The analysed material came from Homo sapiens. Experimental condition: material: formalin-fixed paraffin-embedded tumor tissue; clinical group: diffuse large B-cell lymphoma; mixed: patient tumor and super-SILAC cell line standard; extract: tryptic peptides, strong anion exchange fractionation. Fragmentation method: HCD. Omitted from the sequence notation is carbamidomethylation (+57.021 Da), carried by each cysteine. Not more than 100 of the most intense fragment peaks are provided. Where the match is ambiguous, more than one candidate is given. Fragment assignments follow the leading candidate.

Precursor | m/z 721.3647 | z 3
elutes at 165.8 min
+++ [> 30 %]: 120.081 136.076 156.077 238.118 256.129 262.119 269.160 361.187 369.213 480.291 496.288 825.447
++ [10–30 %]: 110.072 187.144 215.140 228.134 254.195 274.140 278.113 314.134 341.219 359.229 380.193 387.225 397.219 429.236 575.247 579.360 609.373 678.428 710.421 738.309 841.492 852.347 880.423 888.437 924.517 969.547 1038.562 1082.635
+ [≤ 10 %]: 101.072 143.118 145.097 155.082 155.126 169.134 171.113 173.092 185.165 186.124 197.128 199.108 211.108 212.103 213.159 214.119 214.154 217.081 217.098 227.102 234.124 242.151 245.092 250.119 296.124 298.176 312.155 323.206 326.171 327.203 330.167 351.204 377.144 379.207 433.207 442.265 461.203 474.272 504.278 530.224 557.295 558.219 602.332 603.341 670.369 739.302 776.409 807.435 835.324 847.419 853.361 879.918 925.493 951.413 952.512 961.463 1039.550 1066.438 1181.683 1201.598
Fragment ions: Imm-Q = 101.072, Imm-H = 110.072, Imm-F = 120.081, Imm-Y = 136.076, a2 = 145.097, b2-H2O = 155.082, y1 = 156.077, internal PT-CO = 171.113, b2 = 173.092, internal LV-CO = 185.165, internal NV-CO = 186.124, internal TL-CO = 187.144, internal TL-H2O = 197.128, internal PT = 199.108, internal LV = 213.159, internal NV = 214.119, internal QL-CO = 214.154, internal TL = 215.140, internal TD = 217.081, internal VQ = 228.134, internal FN-CO = 234.124, internal QL = 242.151, internal NY-CO = 250.119, b3-H2O = 256.129, internal FN = 262.119, y2 = 269.160, b3 = 274.140, internal NY = 278.113, internal PTD-H2O = 296.124, internal DTL-H2O = 312.155, internal PTD = 314.134, internal DTL = 330.167, internal LVQ = 341.219, a4 = 359.229, b4-H2O = 369.213, internal DFN = 377.144, y3-H2O = 379.207, y3-NH3 = 380.193, b4 = 387.225, y3 = 397.219, internal VDTL = 429.236, internal TLVQ = 442.265, internal PTDF = 461.203, y4 = 496.288, internal PTDFN = 575.247, y5 = 609.373, y6 = 710.421, internal PTDFNY = 738.309, y7-H2O = 807.435, y7 = 825.447, b8 = 847.419, y15-NH3^2 = 879.918, y15-NH3^2 M+1 = 880.423, y15^2 = 888.437, y8 = 924.517, b9 = 961.463, y9 = 1038.562
Candidate peptides:
- ATTLPTDFNYNVDTLVQLH (0.99)
Modified residues: none
Formula: C97H148N24O32
Monoisotopic mass: 2161.0691 Da
Precursor error: +1.4 ppm
Intensity explained: 67%
Cleavages seen: 14 of 18
Protein: Condensin complex subunit 2 (NCAPH, Q15003)
Neutral mass: 2161.072 Da
Residues the ladder does not order: A1-T2, P5-F8